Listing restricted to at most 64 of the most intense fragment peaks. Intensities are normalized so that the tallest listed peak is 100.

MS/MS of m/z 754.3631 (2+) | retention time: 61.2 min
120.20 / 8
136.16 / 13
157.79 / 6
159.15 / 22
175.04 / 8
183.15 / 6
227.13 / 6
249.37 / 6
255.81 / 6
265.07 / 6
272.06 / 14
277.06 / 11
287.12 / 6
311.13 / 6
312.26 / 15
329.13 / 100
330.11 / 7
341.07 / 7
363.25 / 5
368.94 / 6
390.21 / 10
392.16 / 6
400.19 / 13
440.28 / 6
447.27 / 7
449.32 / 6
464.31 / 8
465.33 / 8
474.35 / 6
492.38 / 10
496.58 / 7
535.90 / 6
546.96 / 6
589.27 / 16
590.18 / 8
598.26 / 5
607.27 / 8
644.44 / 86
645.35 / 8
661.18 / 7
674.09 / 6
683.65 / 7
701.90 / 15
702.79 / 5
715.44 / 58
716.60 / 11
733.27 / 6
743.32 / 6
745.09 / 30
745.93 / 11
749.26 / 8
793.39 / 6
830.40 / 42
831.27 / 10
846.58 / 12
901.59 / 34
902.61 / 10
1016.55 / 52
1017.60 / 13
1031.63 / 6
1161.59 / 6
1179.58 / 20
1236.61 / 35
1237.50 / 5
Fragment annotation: {"imm(F)": 120.20, "imm(Y)": 136.16, "b2": 159.15, "y1": 175.04, "b3": 272.06, "y3-NH3 or b4-NH3": 312.26, "b4 or y3": 329.13, "y4": 400.19, "a5": 464.31, "b5-H2O": 474.35, "b5": 492.38, "b6-H2O": 589.27, "b6-H2O iso1": 590.18, "b6": 607.27, "y6": 644.44, "y6 iso1": 645.35, "y7": 715.44, "y7 iso1": 716.60, "b8": 793.39, "y8": 830.40, "y8 iso1": 831.27, "b9-H2O": 846.58, "y9": 901.59, "y9 iso1": 902.61, "y10": 1016.55, "y10 iso1": 1017.60, "y11 or b12": 1179.58, "y12": 1236.61, "y12 iso1": 1237.50}
Assignment: TGLGYDADAPFAPGR
Posterior probability: 99%
Chemical formula: C67H98N18O22 | Calculated mass: 1506.7103 Da | Share of listed intensity explained: 72% | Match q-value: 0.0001 | Taxon: Methylorubrum extorquens | Order not shown by the fragments: T1-G2, G4-Y5, P10-F11, A12-G14

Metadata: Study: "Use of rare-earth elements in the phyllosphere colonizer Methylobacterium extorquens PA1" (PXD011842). Taxonomy: Methylorubrum extorquens PA1. Sample details: strain: PA1; material: bacterial cells; setting: in planta (Arabidopsis thaliana phyllosphere). For digestion, trypsin was used. Acquired on Orbitrap Fusion with HCD. Fragment masses are of low resolution, good to about 0.5 m/z.